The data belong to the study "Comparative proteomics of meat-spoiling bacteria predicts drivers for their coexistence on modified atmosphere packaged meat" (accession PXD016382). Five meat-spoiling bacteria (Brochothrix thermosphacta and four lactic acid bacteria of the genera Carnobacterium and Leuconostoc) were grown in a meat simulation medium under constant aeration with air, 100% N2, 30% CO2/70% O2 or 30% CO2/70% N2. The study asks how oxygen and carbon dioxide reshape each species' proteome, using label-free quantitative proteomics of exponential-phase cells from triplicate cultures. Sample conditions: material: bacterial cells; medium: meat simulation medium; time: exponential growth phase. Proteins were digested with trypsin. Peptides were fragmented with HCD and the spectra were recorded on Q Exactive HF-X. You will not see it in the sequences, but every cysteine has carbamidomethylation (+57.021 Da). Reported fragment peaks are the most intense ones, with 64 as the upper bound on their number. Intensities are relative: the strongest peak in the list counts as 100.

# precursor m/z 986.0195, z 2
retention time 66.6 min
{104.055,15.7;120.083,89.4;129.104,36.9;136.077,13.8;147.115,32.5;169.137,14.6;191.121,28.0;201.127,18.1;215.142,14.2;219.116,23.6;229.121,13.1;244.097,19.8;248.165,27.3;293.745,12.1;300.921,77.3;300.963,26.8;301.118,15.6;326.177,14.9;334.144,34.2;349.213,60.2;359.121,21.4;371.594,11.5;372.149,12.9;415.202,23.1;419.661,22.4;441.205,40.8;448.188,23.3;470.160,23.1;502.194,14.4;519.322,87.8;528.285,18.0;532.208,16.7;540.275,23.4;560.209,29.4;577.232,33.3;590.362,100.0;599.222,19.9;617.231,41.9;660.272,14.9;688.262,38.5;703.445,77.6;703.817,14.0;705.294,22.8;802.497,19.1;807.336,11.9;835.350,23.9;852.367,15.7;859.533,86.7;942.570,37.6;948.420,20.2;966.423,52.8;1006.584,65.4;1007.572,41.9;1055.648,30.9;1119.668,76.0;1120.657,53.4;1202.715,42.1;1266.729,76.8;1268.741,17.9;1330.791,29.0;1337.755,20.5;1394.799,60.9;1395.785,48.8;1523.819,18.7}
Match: FADNEGAFLM[+15.9949]GVIAGLTTK (strong)
PTMs: oxidation on M10; Calculated mass: 1969.9819 Da; Mass error: +21.6 ppm; Matched intensity: 63%; Order not shown by the fragments: F1-A2, G11-V12, G15-L16
Fragment annotation: imm M 104.055 | imm F 120.083 | y(1)-H2O 129.104 | y(1) 147.115 | a(2) 191.121 | int LT 215.142 | b(2) 219.116 | int NE 244.097 | y(2) 248.165 | int ADN 301.118 | b(3) 334.144 | y(3) 349.213 | b(4) 448.188 | y(5) 519.322 | b(5)-NH3 560.209 | b(5) 577.232 | y(6) 590.362 | b(6)-NH3 617.231 | b(7)-NH3 688.262 | y(7) 703.445 | b(7) 705.294 | b(8) 852.367 | y(9) 859.533 | y(10)-CH4SO 942.570 | b(9)-NH3 948.420 | y(10) 1006.584 | y(11) 1119.668 | y(12) 1266.729 | y(14)-CH4SO 1330.791 | y(13) 1337.755 | y(14) 1394.799 | y(15) 1523.819